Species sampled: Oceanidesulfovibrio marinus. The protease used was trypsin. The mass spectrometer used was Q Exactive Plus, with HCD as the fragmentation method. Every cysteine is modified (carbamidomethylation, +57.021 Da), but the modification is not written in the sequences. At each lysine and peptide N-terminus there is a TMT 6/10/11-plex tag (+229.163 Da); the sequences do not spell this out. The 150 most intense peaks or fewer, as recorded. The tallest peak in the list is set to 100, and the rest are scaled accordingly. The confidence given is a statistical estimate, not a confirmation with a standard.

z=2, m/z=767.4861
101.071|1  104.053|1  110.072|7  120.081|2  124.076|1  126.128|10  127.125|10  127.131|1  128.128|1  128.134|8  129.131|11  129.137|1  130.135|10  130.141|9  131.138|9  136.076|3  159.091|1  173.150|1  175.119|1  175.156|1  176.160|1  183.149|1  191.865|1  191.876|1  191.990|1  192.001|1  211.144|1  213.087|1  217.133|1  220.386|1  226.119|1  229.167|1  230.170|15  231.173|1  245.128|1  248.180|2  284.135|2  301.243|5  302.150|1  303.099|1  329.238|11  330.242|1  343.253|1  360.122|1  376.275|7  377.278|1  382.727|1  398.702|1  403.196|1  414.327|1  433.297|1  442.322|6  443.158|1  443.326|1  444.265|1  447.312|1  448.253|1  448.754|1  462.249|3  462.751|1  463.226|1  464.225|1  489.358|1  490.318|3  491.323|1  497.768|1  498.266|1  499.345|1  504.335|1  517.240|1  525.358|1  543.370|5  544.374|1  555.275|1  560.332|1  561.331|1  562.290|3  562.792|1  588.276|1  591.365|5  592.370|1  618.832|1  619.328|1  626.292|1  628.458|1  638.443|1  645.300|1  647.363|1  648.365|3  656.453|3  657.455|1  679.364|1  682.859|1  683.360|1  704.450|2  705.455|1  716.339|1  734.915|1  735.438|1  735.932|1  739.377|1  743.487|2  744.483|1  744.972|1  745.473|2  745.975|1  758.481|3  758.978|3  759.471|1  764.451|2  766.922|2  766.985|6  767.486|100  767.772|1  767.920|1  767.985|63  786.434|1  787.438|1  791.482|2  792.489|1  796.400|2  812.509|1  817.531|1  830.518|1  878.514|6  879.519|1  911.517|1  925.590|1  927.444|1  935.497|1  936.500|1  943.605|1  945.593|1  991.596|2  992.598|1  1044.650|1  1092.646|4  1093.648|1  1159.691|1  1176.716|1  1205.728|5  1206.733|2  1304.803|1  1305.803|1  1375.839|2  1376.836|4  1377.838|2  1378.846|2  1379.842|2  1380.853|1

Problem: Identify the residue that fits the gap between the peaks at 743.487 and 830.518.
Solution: For a gap of 87.031, the match is serine (S), with residue mass 87.032.

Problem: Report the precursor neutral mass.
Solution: (m/z − 1.00728) × 2 = 1532.958 Da.

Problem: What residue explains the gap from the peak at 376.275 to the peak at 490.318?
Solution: The residue mass of asparagine (N) is 114.043, which matches the gap of 114.043.

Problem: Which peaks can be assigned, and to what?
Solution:
y1	376.275
y2	490.318
y3	591.365
y4	704.450
y5	791.482
y6	878.514
y7	991.596
y8	1092.646
y9	1205.728
b1	329.238
b2	442.322
b3	543.370
b4	656.453
b5	743.487
b6	830.518
b7	943.605
b8	1044.650
b3-H2O	525.358
b4-H2O	638.443
b6-H2O	812.509
b7-H2O	925.590
a1	301.243
a2	414.327
a4	628.458
parent-H2O++	758.481
parent++	767.486
cleaved tag	230.170
reporter ion	126.128
reporter ion	127.125
reporter ion	127.131
reporter ion	128.128
reporter ion	128.134
reporter ion	129.131
reporter ion	129.137
reporter ion	130.135
reporter ion	130.141
reporter ion	131.138
cleaved tag isotope	231.173
b1 isotope	330.242
y1 isotope	377.278
b2 isotope	443.326
y2 isotope	491.323
b3 isotope	544.374
y3 isotope	592.370
b4 isotope	657.455
y4 isotope	705.455
parent-H2O++ isotope	758.978
parent++ isotope	767.985
y5 isotope	792.489
y6 isotope	879.519
y7 isotope	992.598
y8 isotope	1093.648
y9 isotope	1206.733

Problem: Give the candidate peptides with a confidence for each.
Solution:
1. VLTISSLTNK (secure)

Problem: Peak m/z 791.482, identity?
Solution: m/z 791.482, ion y5, the last 5 residues (SLTNK), charge 1+.

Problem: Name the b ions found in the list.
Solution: b1, b2, b3, b4, b5, b6, b7 and b8.

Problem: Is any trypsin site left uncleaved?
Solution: No.

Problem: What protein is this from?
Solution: Purine nucleoside phosphorylase (E8L03_05475, A0ABX6NCV3), residues 229 to 238; number of other genes with the same peptide: 1.